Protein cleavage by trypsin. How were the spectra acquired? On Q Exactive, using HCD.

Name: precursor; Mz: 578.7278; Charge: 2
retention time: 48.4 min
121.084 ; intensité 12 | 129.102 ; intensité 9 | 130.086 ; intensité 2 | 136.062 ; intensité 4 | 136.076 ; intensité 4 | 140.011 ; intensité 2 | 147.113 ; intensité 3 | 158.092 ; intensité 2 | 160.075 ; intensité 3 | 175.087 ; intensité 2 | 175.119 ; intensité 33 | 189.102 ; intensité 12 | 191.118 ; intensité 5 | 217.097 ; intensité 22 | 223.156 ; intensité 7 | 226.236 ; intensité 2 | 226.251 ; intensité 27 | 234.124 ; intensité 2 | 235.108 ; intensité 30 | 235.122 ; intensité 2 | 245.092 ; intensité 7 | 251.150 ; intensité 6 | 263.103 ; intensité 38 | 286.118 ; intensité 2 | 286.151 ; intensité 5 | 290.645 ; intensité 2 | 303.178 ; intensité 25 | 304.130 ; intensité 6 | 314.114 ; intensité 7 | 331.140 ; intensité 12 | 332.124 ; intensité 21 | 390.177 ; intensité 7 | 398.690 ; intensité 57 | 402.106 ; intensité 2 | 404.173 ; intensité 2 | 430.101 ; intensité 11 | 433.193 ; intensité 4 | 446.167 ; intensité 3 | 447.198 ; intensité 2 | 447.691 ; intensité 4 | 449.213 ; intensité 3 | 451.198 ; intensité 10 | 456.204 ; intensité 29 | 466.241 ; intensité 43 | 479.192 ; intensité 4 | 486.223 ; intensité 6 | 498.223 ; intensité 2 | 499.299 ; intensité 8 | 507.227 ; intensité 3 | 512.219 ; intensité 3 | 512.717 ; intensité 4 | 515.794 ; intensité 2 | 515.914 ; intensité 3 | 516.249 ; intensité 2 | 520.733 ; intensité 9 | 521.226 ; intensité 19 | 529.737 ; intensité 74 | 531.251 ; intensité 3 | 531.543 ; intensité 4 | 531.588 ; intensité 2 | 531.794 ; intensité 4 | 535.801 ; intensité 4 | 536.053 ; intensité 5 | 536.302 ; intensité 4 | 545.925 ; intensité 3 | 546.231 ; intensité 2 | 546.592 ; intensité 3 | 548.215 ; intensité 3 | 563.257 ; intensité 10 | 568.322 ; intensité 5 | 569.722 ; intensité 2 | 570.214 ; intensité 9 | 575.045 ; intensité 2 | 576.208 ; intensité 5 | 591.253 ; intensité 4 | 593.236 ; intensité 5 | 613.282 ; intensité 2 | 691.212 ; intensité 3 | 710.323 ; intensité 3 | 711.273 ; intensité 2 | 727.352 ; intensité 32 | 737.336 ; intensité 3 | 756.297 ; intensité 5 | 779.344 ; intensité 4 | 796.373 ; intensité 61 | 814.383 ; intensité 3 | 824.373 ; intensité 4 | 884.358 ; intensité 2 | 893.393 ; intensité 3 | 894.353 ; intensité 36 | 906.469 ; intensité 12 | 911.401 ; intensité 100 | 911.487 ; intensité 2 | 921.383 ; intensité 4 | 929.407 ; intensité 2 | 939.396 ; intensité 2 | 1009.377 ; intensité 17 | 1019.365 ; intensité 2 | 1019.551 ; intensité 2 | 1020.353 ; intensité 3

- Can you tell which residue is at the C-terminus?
  Arginine, symbol R.

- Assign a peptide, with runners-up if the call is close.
  FDS(ph)FNYQR (0.99)

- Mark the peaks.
  136.076: Imm-Y
158.092: y1-NH3
175.119: y1
235.108: a2
245.092: b2-H2O
263.103: b2
286.151: y2-NH3
290.645: y4^2
303.178: y2
332.124: b3-H3PO4
398.690: y6-H3PO4^2
402.106: a3
430.101: b3
449.213: y3-NH3
456.204: y7-H3PO4^2
466.241: y3
479.192: b4-H3PO4
529.737: precursor-H3PO4^2
563.257: y4-NH3
569.722: precursor-H2O^2
570.214: precursor-NH3^2
593.236: b5-H3PO4
691.212: b5
710.323: y5-NH3
727.352: y5
756.297: b6-H3PO4
796.373: y6-H3PO4
884.358: b7-H3PO4
894.353: y6
911.401: y7-H3PO4
1009.377: y7

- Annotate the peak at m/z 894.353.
  You are looking at y6 at m/z 894.353, which corresponds to the last 6 residues (SFNYQR), charge 1+.

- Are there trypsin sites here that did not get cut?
  No missed cleavages.

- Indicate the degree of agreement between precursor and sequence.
  The expected m/z is 578.7266, making the error +2.1 ppm.